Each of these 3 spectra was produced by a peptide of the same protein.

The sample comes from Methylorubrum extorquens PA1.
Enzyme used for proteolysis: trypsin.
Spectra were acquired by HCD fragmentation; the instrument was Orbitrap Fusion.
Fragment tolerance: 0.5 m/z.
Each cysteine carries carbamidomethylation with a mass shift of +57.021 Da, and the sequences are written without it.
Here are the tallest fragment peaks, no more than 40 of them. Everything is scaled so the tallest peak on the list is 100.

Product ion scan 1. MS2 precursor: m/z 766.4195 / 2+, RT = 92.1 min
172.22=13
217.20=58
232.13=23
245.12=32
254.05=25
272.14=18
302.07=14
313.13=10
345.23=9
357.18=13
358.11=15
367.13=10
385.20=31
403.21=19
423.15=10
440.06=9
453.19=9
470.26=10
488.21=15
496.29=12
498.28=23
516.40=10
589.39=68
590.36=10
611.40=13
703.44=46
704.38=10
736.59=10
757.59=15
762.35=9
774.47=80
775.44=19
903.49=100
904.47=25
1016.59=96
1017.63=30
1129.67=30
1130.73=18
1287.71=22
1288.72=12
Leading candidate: MLGTLLEANPFLGR (near certain)
Assignments: 232.13 -> y2, 345.23 -> y3, 589.39 -> y5, 703.44 -> y6, 774.47 -> y7, 903.49 -> y8, 1016.59 -> y9, 1129.67 -> y10, 1287.71 -> y12, 245.12 -> b2, 302.07 -> b3, 403.21 -> b4, 516.40 -> b5, 385.20 -> b4-H2O, 498.28 -> b5-H2O, 611.40 -> b6-H2O, 217.20 -> a2, 757.59 -> prec-H2O++, 590.36 -> y5 isotope, 704.38 -> y6 isotope, 775.44 -> y7 isotope, 904.47 -> y8 isotope, 1017.63 -> y9 isotope, 1130.73 -> y10 isotope, 1288.72 -> y12 isotope

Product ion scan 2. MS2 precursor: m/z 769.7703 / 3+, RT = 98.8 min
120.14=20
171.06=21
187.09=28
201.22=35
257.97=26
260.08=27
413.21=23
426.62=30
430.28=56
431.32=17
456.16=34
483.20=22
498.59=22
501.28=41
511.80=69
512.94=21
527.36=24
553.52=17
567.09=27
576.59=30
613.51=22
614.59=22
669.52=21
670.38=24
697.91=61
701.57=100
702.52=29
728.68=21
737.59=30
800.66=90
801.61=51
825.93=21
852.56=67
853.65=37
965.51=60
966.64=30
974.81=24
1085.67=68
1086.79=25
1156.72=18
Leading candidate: GLERAPIDIGEAGDIVSIAGLLK (near certain)
Assignments: 260.08 -> y2, 187.09 -> y3++, 430.28 -> y4, 501.28 -> y5, 701.57 -> y7, 800.66 -> y8, 1085.67 -> y11, 1156.72 -> y12, 728.68 -> y15++, 670.38 -> y20+++, 171.06 -> b2, 456.16 -> b4, 527.36 -> b5, 737.59 -> b7, 852.56 -> b8, 426.62 -> b8++, 965.51 -> b9, 511.80 -> b10++, 576.59 -> b11++, 697.91 -> b14++, 413.21 -> y4-NH3, 483.20 -> b9++ or y5-H2O, 431.32 -> y4 isotope, 702.52 -> y7 isotope, 801.61 -> y8 isotope, 853.65 -> b8 isotope, 966.64 -> b9 isotope, 1086.79 -> y11 isotope

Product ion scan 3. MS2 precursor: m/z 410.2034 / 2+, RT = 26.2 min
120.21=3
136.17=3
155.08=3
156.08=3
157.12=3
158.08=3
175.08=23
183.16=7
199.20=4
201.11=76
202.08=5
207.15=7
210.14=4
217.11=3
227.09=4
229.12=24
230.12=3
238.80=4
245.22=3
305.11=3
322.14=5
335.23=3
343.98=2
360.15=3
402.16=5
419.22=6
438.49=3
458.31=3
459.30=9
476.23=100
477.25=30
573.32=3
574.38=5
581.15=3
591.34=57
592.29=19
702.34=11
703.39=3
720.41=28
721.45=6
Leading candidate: VEDGPFR (near certain)
Assignments: 175.08 -> y1, 322.14 -> y2, 419.22 -> y3, 476.23 -> y4, 591.34 -> y5, 720.41 -> y6, 229.12 -> b2, 305.11 -> y2-NH3, 402.16 -> y3-NH3, 459.30 -> y4-NH3, 573.32 -> y5-H2O, 702.34 -> y6-H2O, 201.11 -> a2, 477.25 -> y4 isotope, 592.29 -> y5 isotope, 703.39 -> y6-H2O isotope, 721.45 -> y6 isotope

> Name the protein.
Large ribosomal subunit assembly factor BipA (typA, A0A1S1P7R4).

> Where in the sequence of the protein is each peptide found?
VEDGPFR (198-204), MLGTLLEANPFLGR (205-218), GLERAPIDIGEAGDIVSIAGLLK (258-280).

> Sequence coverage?
Covered residues: 44/608 (7%).